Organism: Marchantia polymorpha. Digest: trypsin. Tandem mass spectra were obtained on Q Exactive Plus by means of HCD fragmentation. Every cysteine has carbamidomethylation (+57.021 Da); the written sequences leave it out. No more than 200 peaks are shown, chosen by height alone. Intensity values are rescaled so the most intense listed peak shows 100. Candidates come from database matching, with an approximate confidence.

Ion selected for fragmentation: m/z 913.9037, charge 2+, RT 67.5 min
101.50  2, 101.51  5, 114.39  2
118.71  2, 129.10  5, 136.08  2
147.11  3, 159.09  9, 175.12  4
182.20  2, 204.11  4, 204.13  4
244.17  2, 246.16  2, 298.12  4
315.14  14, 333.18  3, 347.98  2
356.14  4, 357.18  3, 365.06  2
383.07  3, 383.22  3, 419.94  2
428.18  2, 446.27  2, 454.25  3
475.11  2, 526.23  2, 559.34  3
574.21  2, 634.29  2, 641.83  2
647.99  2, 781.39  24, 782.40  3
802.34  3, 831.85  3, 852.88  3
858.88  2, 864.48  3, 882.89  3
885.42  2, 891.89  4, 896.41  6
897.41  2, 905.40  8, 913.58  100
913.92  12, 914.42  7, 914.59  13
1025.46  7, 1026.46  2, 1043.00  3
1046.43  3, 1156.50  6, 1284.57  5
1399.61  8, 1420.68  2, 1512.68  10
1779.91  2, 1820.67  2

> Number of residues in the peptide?
15 residues in total.

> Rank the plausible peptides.
WQLDQMEDPTEAHAR
Confidence: strong, 90%

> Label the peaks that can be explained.
imm W 159.09 | y1 175.12 | y2 246.16 | b2-NH3 298.12 | b2 315.14 | internal QLD 357.18 | y3 383.22 | y4 454.25 | b4-NH3 526.23 | y7 781.39 | y7 M+1 782.40 | b6 802.34 | y8 896.41 | y8 M+1 897.41 | prec-NH3++ 905.40 | y9 1025.46 | y9 M+1 1026.46 | b8 1046.43 | y10 1156.50 | y11 1284.57 | y12 1399.61 | y13 1512.68

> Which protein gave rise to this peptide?
Phosphoribulokinase/uridine kinase domain-containing protein (Mp_1g09250, A0AAF6AN75), residues 180 to 194; the same sequence is also encoded elsewhere (other genes: 1).

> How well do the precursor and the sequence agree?
Calculation gives m/z 913.9099, hence an error of -6.8 ppm.